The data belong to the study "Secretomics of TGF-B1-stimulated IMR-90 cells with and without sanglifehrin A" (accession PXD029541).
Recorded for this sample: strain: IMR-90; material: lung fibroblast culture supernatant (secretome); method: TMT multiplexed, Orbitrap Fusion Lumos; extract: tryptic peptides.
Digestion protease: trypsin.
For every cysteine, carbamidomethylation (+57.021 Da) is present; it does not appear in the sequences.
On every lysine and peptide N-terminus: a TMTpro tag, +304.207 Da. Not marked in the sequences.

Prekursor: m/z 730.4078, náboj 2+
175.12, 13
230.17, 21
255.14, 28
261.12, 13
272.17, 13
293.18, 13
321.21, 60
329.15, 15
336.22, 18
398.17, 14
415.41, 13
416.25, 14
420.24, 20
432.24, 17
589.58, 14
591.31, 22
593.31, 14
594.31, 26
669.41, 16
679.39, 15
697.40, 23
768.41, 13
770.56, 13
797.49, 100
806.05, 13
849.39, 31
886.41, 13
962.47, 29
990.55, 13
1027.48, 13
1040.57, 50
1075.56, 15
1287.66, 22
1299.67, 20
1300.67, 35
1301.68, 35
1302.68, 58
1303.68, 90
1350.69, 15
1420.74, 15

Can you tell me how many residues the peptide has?
It contains 10 residues.

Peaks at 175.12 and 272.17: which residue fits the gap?
Gap 97.05: proline (P), residue mass 97.05.

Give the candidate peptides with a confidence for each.
  DQDGEILLPR (99%)

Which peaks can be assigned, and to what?
- 175.12: y1
- 272.17: y2
- 797.49: y7
- 1040.57: y9
- 420.24: b1
- 849.39: b5
- 962.47: b6
- 1075.56: b7
- 255.14: y2-NH3

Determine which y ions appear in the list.
y1, y2, y7 and y9.

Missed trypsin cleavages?
Missed sites: 0.

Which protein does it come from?
Dickkopf-related protein 3 (DKK3, Q9UBP4), residues 293 to 302.

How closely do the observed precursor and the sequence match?
The expected m/z is 730.4074, making the error +0.5 ppm.